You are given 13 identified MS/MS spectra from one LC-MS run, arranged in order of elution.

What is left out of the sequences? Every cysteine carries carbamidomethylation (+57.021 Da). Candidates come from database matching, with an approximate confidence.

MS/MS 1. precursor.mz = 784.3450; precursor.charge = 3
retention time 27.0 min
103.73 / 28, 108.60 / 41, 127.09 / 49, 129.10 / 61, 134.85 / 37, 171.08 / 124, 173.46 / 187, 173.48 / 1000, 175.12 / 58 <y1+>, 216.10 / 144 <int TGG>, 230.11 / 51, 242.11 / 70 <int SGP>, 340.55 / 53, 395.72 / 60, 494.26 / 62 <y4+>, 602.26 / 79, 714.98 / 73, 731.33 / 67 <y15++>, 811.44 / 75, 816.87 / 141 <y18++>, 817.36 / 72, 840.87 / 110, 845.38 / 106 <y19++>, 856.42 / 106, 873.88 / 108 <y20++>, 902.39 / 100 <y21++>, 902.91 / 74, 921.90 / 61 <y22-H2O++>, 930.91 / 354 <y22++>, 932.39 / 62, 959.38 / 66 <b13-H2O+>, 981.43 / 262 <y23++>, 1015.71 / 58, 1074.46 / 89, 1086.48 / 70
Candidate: SSSQTGGGGGGGSSGGETSGPHATAFR [90%]
Error: -1.6 ppm
Precursor neutral mass: 2350.013 Da
Order not shown by the fragments: S1-Q4, S13-A23, T24-F26

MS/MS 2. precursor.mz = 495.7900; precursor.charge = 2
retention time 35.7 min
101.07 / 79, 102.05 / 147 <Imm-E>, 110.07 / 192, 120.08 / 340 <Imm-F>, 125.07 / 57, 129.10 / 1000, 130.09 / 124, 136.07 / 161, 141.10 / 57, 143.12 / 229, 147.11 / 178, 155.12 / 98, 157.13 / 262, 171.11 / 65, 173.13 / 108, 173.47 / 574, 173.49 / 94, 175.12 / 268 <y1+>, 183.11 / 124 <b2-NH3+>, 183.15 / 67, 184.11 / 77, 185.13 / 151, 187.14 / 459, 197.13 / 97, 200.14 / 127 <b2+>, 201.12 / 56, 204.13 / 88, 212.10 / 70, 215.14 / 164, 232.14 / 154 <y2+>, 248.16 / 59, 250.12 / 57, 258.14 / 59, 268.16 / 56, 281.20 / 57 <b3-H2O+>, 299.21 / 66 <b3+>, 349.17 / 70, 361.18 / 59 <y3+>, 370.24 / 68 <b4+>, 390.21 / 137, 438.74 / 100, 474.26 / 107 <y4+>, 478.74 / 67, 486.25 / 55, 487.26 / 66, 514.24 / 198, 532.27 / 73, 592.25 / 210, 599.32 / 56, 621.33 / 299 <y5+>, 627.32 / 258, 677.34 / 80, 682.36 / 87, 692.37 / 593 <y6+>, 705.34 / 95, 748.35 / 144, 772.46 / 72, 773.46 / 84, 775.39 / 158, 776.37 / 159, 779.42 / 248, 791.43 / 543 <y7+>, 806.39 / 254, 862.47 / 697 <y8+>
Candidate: KAVAFLEGR [99%]
Error: -0.4 ppm
Precursor neutral mass: 989.565 Da
Order not shown by the fragments: none

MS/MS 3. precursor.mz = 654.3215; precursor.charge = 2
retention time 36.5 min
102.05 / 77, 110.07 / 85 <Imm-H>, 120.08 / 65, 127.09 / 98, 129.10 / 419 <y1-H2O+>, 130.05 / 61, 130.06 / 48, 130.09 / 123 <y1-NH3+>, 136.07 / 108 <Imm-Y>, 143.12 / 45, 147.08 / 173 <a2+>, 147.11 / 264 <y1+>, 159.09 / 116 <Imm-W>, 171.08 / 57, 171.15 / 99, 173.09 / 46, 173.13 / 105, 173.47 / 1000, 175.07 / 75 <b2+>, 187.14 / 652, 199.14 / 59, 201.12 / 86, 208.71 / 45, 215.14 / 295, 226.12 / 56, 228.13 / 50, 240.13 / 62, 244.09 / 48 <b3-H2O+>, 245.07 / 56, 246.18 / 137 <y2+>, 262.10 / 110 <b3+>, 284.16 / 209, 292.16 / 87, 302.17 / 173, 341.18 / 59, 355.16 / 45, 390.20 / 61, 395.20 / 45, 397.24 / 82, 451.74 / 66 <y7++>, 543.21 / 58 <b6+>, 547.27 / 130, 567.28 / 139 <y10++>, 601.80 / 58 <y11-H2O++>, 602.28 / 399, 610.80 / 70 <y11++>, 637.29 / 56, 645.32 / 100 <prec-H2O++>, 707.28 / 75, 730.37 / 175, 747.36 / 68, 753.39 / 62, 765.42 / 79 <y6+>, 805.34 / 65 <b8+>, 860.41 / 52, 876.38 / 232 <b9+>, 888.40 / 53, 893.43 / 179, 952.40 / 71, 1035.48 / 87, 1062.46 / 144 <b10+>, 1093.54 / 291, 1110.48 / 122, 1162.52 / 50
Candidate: SSSSGHYVAWVK [99%]
Error: -1.6 ppm
Protein: Ubiquitin carboxyl-terminal hydrolase (ROHU_019752, A0A498N6B6)
Protein positions: 406-417
Precursor neutral mass: 1306.628 Da
Order not shown by the fragments: S4-G5, Y7-V8
Looks chimeric with: TLSIYKPDKDQ (2+), giving b2+ 215.14, b3+ 302.17, y3+ 390.20, y5+ 602.28, y6+ 730.37, y7+ 893.43, y9+ 1093.54

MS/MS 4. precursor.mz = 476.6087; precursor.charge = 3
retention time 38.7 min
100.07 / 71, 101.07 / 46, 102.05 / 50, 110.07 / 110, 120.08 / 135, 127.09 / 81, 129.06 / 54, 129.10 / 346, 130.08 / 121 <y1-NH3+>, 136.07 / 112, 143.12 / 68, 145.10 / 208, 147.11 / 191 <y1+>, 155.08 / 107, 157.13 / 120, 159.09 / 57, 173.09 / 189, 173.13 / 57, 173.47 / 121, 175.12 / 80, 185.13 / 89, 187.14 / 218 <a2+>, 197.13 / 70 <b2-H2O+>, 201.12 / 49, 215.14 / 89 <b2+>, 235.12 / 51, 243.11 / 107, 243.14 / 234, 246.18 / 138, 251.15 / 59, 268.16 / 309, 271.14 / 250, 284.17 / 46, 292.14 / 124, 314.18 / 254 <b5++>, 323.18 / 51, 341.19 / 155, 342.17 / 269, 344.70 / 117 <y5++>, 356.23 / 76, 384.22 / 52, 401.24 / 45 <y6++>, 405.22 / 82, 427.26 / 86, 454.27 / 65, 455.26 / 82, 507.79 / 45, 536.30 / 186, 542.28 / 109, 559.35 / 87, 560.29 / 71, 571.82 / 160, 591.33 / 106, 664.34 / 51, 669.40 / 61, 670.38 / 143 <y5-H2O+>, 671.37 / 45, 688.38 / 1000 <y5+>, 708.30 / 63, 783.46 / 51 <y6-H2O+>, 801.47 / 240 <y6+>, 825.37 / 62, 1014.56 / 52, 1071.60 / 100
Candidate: TLQQRIQQREK [85%]
Error: +2.7 ppm
Protein: Tripartite motif-containing protein 16 (H4Q32_027841, A0ABQ8L0J7)
Protein positions: 238-248
Precursor neutral mass: 1426.804 Da
Order not shown by the fragments: T1-L2, Q3-R5, Q7-E10

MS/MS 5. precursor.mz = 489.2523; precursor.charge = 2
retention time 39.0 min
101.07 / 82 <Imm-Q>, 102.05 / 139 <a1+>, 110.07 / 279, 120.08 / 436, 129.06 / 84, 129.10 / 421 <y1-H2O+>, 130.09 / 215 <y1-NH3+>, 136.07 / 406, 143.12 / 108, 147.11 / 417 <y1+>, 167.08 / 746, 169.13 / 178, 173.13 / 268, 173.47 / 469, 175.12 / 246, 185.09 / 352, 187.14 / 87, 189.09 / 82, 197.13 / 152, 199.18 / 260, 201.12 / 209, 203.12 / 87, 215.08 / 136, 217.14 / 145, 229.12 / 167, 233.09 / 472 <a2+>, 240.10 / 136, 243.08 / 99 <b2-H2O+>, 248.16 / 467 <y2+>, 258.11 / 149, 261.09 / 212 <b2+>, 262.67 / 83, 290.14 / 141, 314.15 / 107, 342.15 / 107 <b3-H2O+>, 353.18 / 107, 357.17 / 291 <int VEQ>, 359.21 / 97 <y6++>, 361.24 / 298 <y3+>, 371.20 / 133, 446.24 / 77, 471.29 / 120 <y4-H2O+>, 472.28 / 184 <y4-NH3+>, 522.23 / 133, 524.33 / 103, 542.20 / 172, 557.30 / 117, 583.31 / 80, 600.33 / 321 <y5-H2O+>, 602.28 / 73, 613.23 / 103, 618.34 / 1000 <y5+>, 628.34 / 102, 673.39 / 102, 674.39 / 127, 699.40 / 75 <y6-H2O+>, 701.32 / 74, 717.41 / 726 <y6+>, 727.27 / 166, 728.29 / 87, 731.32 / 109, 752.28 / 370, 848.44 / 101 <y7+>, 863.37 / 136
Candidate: EMVEQLTK [99%]
Error: +0.1 ppm
Precursor neutral mass: 976.490 Da
Order not shown by the fragments: E4-Q5

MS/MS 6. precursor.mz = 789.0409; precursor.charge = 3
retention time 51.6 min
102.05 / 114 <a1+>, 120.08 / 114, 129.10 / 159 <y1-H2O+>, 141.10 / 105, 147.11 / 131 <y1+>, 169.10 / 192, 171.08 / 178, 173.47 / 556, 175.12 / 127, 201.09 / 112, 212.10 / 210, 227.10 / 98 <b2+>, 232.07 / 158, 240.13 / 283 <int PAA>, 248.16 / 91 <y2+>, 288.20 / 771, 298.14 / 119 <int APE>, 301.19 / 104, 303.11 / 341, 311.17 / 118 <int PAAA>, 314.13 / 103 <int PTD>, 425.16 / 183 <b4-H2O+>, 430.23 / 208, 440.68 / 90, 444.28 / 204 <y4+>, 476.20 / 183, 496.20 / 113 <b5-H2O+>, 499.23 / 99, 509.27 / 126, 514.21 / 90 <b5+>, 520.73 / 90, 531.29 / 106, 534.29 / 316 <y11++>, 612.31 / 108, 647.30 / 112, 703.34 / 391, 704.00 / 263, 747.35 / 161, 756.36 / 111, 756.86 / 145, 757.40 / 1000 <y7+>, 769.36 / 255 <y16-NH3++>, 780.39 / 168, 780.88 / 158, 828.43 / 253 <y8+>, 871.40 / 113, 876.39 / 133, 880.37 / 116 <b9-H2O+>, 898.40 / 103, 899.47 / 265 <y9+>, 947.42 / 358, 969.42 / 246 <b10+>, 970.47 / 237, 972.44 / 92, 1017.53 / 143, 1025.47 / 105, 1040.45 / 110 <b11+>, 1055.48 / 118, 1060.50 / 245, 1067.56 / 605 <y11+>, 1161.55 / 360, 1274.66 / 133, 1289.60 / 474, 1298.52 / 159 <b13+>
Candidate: EPTDAPEASAAEEPAAAPESPVTK [90%]
Error: +1.7 ppm
Protein: Calphotin-like isoform X1 (ROHU_010073, A0A498LYL1)
Protein positions: 151-174
Precursor neutral mass: 2364.101 Da
Order not shown by the fragments: E1-P2, T3-A5, P6-A10, P14-A15, P18-S20, P21-V22
Looks chimeric with: ACALTIAETDTPGEK (2+), giving b2+ 232.07, b3+ 303.11, y4+ 430.23, y7+ 747.35, y8+ 876.39, y9+ 947.42, y11+ 1161.55

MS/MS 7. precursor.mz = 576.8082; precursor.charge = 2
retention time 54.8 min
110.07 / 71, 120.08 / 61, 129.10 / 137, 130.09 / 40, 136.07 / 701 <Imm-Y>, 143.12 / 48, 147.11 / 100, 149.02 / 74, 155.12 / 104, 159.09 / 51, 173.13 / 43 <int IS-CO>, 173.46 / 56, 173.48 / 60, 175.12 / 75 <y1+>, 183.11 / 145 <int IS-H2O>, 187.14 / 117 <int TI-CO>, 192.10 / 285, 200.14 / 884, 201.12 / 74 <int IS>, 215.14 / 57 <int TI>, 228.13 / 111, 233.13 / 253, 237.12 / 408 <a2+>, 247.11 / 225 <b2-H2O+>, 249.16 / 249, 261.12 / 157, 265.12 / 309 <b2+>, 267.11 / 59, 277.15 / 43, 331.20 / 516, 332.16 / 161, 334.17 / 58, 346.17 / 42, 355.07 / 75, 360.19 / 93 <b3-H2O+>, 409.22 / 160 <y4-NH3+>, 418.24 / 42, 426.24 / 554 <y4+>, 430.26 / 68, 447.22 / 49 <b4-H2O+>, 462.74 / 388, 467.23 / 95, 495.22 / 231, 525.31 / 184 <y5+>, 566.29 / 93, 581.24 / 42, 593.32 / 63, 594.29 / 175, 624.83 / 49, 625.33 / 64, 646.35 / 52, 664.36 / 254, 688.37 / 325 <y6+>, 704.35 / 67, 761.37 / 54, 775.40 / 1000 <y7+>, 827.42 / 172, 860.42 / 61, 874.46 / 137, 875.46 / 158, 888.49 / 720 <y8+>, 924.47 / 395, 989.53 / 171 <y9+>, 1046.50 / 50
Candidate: YTISYVPGPR [99%]
Error: +3.8 ppm
Precursor neutral mass: 1151.602 Da
Order not shown by the fragments: P7-P9
Looks chimeric with: NLPYAYVPSK (2+), giving y1+ 147.11, b2+ 228.13, y3+ 331.20, y4+ 430.26, y5+ 593.32, y6+ 664.36, y7+ 827.42, y8+ 924.47

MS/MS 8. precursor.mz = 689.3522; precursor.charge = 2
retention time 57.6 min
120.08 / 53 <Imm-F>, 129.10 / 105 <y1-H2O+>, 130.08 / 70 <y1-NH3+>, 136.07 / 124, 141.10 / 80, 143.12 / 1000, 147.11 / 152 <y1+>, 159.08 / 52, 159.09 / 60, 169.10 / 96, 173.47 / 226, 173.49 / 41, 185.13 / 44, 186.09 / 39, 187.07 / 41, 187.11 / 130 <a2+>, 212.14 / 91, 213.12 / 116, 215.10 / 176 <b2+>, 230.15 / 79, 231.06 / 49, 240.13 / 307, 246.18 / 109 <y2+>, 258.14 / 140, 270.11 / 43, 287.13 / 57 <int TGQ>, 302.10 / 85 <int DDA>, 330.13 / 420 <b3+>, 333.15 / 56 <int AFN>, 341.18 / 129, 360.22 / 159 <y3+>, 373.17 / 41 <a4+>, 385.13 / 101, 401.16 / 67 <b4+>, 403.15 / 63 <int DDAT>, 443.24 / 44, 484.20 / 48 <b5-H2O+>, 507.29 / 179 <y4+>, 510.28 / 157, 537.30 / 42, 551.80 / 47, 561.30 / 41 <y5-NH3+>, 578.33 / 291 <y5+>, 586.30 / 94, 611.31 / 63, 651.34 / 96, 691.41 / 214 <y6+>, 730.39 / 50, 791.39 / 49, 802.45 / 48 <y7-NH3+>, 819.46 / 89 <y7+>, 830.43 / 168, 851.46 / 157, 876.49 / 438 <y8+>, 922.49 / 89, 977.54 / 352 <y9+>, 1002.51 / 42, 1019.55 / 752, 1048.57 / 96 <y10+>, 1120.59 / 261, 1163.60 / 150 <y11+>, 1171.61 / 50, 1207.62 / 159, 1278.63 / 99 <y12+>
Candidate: VDDATGQIAFNVK [99%]
Error: -2.7 ppm
Precursor neutral mass: 1376.690 Da
Order not shown by the fragments: none

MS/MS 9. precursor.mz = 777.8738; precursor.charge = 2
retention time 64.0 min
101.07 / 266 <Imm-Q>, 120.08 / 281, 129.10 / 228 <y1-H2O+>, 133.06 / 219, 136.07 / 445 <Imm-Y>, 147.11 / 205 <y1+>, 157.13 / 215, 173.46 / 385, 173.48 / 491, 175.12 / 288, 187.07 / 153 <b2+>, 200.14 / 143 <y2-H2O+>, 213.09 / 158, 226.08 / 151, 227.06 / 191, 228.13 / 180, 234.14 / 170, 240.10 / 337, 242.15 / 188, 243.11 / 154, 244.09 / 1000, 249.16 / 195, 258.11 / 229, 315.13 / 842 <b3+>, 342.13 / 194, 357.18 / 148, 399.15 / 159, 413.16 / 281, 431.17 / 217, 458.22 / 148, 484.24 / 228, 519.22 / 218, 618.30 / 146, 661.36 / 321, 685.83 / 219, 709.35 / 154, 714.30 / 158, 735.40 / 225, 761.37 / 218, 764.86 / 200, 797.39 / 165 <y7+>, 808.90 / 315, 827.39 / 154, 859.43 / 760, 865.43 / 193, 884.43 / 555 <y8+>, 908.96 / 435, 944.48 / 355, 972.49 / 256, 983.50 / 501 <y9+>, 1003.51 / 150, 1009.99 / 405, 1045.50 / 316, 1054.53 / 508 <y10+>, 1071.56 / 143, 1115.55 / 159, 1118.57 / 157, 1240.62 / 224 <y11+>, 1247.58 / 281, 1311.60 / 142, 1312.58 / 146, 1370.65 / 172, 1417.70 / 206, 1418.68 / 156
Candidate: ADQWAVSYVETSAK [99%]
Error: -2.0 ppm
Protein: small monomeric GTPase (ROHU_007314, A0A498ME64)
Protein positions: 142-155
Precursor neutral mass: 1553.733 Da
Order not shown by the fragments: A1-D2, Y8-A13

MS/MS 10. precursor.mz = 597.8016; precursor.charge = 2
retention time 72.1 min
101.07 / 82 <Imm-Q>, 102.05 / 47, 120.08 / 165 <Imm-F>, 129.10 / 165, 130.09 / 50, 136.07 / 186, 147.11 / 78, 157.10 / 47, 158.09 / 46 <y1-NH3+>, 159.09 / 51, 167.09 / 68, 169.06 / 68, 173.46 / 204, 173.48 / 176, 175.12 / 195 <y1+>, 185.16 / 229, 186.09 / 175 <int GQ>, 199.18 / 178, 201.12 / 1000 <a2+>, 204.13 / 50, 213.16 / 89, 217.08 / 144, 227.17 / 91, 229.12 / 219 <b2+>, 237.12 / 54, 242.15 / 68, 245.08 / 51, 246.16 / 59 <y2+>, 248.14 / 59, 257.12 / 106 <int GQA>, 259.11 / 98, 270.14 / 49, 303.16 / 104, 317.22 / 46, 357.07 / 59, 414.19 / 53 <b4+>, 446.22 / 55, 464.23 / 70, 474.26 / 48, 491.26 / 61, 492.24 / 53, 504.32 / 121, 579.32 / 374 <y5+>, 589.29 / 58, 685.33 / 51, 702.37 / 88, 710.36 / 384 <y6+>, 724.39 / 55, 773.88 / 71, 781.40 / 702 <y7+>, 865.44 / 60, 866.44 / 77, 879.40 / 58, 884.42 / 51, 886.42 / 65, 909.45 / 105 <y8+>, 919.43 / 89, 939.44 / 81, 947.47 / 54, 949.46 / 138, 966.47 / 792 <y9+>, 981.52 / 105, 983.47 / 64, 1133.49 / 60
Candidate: DIGQAMSFVAR [99%]
Error: +2.0 ppm
Precursor neutral mass: 1193.589 Da
Order not shown by the fragments: D1-I2, S7-V9

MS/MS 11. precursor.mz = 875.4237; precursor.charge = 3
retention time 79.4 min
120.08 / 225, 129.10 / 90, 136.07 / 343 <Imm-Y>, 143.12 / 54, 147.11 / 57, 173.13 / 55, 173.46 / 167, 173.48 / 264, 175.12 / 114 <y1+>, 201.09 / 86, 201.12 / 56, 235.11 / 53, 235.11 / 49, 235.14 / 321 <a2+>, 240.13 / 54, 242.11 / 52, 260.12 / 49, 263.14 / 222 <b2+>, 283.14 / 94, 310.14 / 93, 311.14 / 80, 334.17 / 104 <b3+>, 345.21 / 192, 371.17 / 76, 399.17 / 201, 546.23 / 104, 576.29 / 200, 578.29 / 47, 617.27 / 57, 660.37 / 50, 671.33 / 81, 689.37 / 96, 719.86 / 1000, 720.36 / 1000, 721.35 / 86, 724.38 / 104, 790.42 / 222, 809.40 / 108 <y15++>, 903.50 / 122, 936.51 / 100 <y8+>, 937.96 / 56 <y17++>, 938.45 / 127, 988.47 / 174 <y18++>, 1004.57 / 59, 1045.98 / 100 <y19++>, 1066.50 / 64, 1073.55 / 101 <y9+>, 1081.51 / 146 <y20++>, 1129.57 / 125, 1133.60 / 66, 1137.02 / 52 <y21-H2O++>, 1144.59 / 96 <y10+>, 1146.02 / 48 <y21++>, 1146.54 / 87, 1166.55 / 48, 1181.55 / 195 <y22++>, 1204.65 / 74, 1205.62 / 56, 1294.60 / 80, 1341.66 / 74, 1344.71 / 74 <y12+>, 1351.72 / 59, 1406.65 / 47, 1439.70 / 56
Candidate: VYAEADTQESADSLAHEVSLAVYR [90%]
Error: +3.5 ppm
Precursor neutral mass: 2623.249 Da
Order not shown by the fragments: V1-Y2, Q8-E9, S10-D12, S13-L14, E17-Y23

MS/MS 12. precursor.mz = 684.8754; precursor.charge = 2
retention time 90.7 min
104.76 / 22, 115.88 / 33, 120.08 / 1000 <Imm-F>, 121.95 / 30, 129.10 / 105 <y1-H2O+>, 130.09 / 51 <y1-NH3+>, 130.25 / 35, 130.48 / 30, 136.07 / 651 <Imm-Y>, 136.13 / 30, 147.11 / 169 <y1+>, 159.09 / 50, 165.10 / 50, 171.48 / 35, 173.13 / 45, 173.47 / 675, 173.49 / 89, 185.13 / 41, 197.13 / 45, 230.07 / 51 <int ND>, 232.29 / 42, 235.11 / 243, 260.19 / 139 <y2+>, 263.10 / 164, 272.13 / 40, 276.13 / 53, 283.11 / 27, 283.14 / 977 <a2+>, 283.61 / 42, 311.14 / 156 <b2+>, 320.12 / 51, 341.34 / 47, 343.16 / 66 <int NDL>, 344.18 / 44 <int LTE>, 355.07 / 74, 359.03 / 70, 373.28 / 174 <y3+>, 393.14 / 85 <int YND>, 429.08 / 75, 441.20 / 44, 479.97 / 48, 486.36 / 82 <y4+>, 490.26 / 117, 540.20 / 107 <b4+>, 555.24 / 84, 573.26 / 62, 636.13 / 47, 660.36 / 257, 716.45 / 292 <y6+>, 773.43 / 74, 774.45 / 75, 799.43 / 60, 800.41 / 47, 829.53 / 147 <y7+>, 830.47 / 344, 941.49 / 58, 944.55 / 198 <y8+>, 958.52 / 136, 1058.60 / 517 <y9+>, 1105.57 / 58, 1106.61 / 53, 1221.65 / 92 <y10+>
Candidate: FYNDLTEILLK [99%]
Error: +1.9 ppm
Protein: Programmed cell death 6-interacting protein (ROHU_020734, A0A498NAQ7)
Protein positions: 1205-1215
Precursor neutral mass: 1367.736 Da
Order not shown by the fragments: T6-E7
Looks chimeric with: DFFQGLGIESVR (2+), giving b2+ 263.10, y4+ 490.26, y6+ 660.36, y8+ 830.47, y9+ 958.52

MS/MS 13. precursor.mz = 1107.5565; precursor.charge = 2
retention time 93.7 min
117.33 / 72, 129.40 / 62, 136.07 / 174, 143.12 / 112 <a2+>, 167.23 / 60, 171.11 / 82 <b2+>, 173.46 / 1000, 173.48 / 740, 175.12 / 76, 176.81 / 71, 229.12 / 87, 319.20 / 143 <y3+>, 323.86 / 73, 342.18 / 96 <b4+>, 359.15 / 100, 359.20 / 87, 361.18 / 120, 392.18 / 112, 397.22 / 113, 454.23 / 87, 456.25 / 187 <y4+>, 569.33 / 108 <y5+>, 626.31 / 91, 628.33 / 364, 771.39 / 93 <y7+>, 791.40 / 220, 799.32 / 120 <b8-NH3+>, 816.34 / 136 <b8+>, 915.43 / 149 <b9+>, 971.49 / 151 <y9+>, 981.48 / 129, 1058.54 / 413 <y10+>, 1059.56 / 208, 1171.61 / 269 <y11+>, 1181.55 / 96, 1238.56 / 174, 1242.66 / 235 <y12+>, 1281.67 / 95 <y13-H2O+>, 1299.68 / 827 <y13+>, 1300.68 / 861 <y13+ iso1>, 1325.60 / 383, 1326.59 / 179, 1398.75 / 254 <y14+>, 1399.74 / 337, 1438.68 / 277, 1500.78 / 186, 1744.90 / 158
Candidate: AVGNMDDLVGALSSLSDLHATK [99%]
Error: -0.6 ppm
Protein: Hemoglobin subunit alpha-like protein (ROHU_017593, A0A498NG19)
Protein positions: 71-92
Precursor neutral mass: 2213.098 Da
Order not shown by the fragments: A1-V2, G3-N4, M5-L8, S14-L15, S16-D17, A20-K22
Looks chimeric with: DLYANTVLSGGTTMYPGIADR (2+), giving y1+ 175.12, b2+ 229.12, y3+ 361.18, b3+ 392.18, y6+ 628.33, y7+ 791.40, y11+ 1181.55, y13+ 1325.60, y14+ 1438.68

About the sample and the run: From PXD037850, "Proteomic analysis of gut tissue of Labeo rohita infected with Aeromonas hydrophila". Organism: Labeo rohita. Sample details: material: intestine tissue; treatment: vehicle (PBS injection); time: 48 hours post infection. Proteins were digested with trypsin. Instrument used: Orbitrap Fusion. Fragmentation used: HCD.